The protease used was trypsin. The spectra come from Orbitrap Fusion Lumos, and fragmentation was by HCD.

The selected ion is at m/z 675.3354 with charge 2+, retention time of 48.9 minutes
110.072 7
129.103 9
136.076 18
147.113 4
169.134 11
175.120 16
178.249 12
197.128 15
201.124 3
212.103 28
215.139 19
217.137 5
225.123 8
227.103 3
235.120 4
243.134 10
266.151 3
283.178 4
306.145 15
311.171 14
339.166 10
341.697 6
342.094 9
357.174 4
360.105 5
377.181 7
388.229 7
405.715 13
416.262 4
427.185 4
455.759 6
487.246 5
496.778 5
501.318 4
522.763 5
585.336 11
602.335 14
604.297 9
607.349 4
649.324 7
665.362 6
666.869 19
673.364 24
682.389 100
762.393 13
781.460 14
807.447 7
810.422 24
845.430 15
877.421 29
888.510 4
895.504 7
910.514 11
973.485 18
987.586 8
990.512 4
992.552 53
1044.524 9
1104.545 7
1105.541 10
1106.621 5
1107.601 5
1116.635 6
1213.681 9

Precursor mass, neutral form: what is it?
The m/z less the proton mass (1.00728), all multiplied by 2, is 1348.656 Da.

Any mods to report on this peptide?
None to report.

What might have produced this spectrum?
AAYAYHAGELGAR (confidence 99%)

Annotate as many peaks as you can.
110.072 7 immonium H
129.103 9 n/a
136.076 18 immonium Y
147.113 4 n/a
169.134 11 n/a
175.120 16 y1
178.249 12 n/a
197.128 15 n/a
201.124 3 n/a
212.103 28 n/a
215.139 19 n/a
217.137 5 n/a
225.123 8 n/a
227.103 3 n/a
235.120 4 n/a
243.134 10 n/a
266.151 3 n/a
283.178 4 n/a
306.145 15 b3
311.171 14 n/a
339.166 10 n/a
341.697 6 n/a
342.094 9 n/a
357.174 4 n/a
360.105 5 n/a
377.181 7 b4
388.229 7 n/a
405.715 13 y8^2+
416.262 4 y4
427.185 4 n/a
455.759 6 n/a
487.246 5 y9^2+
496.778 5 n/a
501.318 4 n/a
522.763 5 y10^2+
585.336 11 n/a
602.335 14 n/a
604.297 9 y11^2+
607.349 4 n/a
649.324 7 n/a
665.362 6 n/a
666.869 19 n/a
673.364 24 y7
682.389 100 n/a
762.393 13 n/a
781.460 14 n/a
807.447 7 n/a
810.422 24 y8
845.430 15 n/a
877.421 29 n/a
888.510 4 n/a
895.504 7 n/a
910.514 11 n/a
973.485 18 y9
987.586 8 n/a
990.512 4 n/a
992.552 53 n/a
1044.524 9 y10
1104.545 7 n/a
1105.541 10 n/a
1106.621 5 n/a
1107.601 5 n/a
1116.635 6 n/a
1213.681 9 n/a